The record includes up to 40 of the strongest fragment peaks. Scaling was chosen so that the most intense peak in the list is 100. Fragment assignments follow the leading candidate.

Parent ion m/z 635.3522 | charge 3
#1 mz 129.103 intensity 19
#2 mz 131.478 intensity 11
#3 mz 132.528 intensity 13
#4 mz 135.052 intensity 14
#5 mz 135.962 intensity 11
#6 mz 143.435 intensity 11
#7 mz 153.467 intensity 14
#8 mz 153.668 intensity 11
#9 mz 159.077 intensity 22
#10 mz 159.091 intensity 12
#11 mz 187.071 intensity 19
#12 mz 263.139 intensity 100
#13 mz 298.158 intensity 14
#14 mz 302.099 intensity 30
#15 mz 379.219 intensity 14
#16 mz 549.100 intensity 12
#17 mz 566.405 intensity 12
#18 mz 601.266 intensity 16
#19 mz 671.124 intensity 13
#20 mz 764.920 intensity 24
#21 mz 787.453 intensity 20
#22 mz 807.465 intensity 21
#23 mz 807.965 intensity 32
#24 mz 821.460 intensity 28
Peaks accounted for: a2+ 159.077; immonium W 159.091; b2+ 187.071; y2+ 263.139; b3+ 302.099; b5+ 601.266; b13++ 764.920; y7+ 787.453; b14++ 821.460
Suggested sequence: DADIWKKFLSRPALPF
Match confidence: very likely, 90%
Modified residues: none | Formula: C92H138N22O22 | Calculated monoisotopic mass: 1903.0356 Da | Intensity explained: 55% | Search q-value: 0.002 | Precursor neutral mass: 1903.035 Da | Termini: one end was not made by the enzyme

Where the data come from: Protein digestion was performed with Asp-N. Acquisition details: instrument Orbitrap Exploris 480, fragmentation HCD.